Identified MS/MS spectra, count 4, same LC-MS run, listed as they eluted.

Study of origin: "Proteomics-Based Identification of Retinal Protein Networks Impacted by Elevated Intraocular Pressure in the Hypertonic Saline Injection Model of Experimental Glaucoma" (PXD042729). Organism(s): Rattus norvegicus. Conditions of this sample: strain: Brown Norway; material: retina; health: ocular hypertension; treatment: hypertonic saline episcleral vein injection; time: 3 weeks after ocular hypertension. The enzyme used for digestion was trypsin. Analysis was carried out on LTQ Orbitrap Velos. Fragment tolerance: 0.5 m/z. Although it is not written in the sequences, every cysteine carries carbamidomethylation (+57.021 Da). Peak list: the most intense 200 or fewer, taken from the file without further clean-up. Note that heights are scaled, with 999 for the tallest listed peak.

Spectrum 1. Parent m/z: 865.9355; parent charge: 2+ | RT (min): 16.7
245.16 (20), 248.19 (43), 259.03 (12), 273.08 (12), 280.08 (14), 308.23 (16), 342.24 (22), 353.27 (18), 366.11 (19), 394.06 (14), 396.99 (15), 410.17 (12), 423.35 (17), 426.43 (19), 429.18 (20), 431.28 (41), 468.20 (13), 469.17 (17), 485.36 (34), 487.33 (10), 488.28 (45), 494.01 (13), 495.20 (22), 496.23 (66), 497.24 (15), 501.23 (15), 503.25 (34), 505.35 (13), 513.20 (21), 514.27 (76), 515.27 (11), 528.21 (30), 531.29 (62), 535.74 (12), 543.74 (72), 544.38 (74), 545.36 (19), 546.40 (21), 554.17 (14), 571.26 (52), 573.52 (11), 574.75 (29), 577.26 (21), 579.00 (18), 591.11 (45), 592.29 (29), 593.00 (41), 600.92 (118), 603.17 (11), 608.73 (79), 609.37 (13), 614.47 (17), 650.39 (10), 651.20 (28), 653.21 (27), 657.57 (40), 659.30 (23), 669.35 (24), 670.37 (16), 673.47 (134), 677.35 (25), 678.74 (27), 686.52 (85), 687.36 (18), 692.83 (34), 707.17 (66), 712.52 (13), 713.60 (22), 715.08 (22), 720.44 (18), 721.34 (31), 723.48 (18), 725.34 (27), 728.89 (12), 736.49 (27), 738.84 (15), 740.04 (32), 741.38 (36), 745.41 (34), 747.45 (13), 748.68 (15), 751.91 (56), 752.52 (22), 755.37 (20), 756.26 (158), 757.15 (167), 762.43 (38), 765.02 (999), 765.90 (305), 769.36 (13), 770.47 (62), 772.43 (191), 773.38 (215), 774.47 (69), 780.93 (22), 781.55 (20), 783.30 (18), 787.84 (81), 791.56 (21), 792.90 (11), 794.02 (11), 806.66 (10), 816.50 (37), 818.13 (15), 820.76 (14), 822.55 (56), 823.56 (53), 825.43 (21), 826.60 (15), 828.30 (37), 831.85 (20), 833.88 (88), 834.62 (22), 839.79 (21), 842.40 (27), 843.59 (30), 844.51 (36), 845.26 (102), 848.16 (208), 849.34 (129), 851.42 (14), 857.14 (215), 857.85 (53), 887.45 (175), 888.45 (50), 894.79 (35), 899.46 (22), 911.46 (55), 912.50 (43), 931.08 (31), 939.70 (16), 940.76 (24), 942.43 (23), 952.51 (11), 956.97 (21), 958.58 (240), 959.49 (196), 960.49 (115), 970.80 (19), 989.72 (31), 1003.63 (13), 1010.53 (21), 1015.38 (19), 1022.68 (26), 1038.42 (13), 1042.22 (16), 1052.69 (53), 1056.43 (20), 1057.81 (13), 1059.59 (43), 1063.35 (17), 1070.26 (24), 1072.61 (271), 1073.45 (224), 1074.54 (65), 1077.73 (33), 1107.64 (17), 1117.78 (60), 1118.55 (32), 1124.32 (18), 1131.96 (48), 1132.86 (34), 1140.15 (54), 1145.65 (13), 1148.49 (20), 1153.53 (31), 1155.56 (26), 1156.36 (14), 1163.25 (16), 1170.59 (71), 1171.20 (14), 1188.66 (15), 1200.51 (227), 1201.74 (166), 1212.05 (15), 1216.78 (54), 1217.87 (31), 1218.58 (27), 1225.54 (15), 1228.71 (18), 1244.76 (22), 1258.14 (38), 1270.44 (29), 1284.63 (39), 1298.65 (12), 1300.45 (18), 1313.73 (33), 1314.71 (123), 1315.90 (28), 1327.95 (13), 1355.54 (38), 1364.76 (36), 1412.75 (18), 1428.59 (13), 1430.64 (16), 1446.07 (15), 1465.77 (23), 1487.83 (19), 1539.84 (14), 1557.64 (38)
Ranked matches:
  SDSQLKNADVELQQR	firm
Modified residues: none
Calculated mass: 1729.8595 Da
Intensity explained: 41%
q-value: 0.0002
Taxon: Rattus norvegicus
Annotation: y3 = 431.28; a5 = 503.25; b5-H2O = 513.20; b5-NH3 = 514.27; b5-NH3 M+1 = 515.27; b5 = 531.29; y4 = 544.38; y4 M+1 = 545.36; y10 2+ = 600.92; b6 = 659.30; y5 = 673.47; a7 = 745.41; y13 2+ = 765.02; y6 = 772.43; b7 = 773.38; b7 M+1 = 774.47; b8 = 844.51; precursor-H2O 2+ = 857.14; y7 = 887.45; y7 M+1 = 888.45; b9-NH3 = 942.43; y8 = 958.58; b9 = 959.49; b9 M+1 = 960.49; y9 = 1072.61; y9 M+1 = 1073.45; b11-NH3 = 1170.59; y10 = 1200.51; y11 = 1313.73

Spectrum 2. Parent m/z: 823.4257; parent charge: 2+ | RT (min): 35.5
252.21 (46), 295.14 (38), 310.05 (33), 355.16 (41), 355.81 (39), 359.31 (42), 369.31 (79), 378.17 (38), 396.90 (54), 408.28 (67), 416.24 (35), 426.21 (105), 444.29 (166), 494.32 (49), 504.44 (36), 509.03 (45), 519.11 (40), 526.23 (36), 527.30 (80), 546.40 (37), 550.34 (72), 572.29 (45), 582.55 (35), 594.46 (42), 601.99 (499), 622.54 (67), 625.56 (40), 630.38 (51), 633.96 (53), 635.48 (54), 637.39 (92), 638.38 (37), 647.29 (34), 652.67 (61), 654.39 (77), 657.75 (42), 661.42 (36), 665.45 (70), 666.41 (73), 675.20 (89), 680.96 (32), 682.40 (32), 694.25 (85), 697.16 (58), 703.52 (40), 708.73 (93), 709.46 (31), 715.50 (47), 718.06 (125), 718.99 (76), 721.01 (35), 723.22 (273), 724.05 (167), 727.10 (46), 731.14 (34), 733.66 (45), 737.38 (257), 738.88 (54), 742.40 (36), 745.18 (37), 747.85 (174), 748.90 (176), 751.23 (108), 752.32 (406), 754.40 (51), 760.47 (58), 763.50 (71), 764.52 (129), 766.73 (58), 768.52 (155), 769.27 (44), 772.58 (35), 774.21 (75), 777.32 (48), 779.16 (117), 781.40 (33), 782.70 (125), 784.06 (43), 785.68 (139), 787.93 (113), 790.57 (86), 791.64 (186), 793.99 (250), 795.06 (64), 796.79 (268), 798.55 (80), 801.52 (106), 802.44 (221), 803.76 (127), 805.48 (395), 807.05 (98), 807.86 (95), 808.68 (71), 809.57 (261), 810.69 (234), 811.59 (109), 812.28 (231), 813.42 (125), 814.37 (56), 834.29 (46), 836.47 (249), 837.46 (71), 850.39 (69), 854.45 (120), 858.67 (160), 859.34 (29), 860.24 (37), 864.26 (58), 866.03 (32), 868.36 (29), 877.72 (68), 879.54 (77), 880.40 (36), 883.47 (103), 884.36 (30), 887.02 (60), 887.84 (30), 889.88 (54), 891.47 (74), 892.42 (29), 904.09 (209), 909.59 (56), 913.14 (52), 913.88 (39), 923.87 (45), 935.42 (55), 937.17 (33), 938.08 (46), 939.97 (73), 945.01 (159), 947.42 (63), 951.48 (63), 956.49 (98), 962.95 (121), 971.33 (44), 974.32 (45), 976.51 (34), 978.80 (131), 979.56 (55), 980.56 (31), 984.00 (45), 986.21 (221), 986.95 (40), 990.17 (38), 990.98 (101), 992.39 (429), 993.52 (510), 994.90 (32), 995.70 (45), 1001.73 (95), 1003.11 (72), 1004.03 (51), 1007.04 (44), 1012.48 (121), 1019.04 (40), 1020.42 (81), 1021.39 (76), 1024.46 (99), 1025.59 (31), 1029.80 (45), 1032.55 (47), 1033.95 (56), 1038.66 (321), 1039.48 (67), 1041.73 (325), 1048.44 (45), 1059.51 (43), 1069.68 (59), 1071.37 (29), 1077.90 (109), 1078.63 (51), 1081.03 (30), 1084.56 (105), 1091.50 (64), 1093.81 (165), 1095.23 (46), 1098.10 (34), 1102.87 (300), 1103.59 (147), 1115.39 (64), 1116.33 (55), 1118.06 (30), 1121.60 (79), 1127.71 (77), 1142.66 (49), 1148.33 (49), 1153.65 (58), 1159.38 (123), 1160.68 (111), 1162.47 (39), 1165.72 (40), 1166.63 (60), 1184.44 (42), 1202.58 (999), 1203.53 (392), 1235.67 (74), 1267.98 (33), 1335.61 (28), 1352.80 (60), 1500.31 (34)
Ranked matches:
  SLDGAPIGVVDQSLM(ox)K	firm
Modified residues: oxidation on M15
Calculated mass: 1644.8393 Da
Intensity explained: 20%
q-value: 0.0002
Taxon: Rattus norvegicus
Annotation: b4-H2O = 355.16; a5 = 416.24; b5-H2O = 426.21; b5 = 444.29; y4 = 494.32; y11 2+ = 601.99; y12 2+ or b7-NH3 = 637.39; b7 = 654.39; y6 = 737.38; y7 = 836.47; y7 M+1 = 837.46; b10-H2O = 891.47; b10-H2O M+1 = 892.42; b10 = 909.59; y8 = 935.42; y9 = 992.39; b11 = 1024.46; b11 M+1 = 1025.59; y11 = 1202.58; y11 M+1 = 1203.53; b14 = 1352.80

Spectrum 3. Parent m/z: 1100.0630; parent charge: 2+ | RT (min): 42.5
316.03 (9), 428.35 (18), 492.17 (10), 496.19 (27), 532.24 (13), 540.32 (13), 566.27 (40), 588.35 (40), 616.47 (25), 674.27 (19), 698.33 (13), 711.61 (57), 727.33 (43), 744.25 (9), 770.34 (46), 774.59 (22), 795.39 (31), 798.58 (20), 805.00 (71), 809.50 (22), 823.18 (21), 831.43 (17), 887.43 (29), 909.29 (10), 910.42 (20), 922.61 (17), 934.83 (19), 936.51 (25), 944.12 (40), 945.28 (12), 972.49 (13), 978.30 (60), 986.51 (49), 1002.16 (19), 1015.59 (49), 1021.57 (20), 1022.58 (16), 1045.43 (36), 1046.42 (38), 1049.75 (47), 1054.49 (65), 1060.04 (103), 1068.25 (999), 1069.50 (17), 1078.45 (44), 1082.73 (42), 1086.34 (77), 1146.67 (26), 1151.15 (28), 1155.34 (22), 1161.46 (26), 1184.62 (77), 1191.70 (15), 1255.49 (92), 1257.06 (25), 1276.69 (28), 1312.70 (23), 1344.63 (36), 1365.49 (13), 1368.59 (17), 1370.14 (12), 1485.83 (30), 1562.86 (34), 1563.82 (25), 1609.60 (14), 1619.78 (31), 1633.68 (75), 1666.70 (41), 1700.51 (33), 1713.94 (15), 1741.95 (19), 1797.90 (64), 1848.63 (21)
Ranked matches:
  M(ox)RYVASYLLAALGGNSNPSAK	firm
Modified residues: oxidation on M1
Calculated mass: 2198.1154 Da
Intensity explained: 19%
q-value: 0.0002
Annotation: b4 = 566.27; b7 = 887.43; y11 = 1015.59; y12 = 1086.34; b10 = 1184.62; b11 = 1255.49; y14 = 1312.70; y16 = 1562.86; y16 M+1 = 1563.82; y17 = 1633.68; b16-NH3 = 1666.70; b17 = 1797.90

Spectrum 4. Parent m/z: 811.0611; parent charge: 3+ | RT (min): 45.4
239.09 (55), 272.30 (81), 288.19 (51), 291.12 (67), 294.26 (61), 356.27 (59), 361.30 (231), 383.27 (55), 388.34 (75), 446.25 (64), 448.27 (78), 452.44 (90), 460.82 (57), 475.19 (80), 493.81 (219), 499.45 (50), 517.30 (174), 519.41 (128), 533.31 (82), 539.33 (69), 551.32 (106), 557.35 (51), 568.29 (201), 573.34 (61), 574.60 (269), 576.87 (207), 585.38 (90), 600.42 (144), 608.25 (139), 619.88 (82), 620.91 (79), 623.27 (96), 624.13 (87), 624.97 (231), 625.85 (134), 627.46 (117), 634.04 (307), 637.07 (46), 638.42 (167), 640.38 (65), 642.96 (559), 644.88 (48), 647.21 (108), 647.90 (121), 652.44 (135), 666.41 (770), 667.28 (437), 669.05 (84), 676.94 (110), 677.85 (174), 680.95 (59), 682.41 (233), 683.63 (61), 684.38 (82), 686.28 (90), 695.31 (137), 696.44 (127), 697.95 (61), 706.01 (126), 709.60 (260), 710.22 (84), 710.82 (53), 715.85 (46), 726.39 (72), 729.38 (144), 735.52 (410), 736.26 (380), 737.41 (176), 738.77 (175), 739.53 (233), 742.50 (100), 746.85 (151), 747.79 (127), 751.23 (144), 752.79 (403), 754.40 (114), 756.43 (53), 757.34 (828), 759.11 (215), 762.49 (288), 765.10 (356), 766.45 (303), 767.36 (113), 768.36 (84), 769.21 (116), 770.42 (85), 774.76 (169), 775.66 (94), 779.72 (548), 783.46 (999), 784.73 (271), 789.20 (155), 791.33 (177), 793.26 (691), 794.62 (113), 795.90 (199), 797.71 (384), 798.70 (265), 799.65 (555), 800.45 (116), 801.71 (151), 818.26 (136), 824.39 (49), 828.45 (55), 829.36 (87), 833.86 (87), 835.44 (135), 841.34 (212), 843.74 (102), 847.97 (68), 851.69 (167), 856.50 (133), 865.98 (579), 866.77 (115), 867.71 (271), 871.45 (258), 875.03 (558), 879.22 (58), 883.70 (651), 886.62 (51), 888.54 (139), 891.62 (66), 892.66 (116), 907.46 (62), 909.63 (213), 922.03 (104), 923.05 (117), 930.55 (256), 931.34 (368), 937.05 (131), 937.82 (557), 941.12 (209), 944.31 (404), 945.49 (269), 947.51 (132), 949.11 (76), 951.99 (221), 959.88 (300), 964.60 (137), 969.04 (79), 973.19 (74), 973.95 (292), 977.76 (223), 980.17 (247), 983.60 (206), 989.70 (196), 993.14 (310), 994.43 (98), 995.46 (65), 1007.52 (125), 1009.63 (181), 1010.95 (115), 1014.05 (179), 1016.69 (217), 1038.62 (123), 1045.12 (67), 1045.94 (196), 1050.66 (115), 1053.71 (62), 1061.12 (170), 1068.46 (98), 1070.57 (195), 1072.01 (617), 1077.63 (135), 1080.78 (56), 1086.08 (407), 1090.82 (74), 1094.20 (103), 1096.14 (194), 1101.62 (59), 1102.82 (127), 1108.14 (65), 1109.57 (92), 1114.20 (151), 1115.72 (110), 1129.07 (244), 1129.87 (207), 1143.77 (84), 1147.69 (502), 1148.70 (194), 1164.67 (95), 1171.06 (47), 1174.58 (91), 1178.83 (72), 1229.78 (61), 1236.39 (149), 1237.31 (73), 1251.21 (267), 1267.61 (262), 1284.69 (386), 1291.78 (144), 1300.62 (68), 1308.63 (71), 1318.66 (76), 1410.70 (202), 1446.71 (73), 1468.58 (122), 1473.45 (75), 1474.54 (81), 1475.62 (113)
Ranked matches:
  M(ox)YQKGQETSTNPIASIFAWSR	good
Modified residues: oxidation on M1
Calculated mass: 2430.1638 Da
Intensity explained: 19%
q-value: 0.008
Annotation: y3 = 448.27; y4 = 519.41; y10 2+ = 574.60; b11-H2O 2+ = 634.04; b11 2+ = 642.96; y5 = 666.41; y5 M+1 = 667.28; y6 = 779.72; b14 2+ = 783.46; b16 2+ = 883.70; y8 = 937.82; y9 = 1050.66; y19 2+ = 1061.12; y10 = 1147.69; y10 M+1 = 1148.70; b11 = 1284.69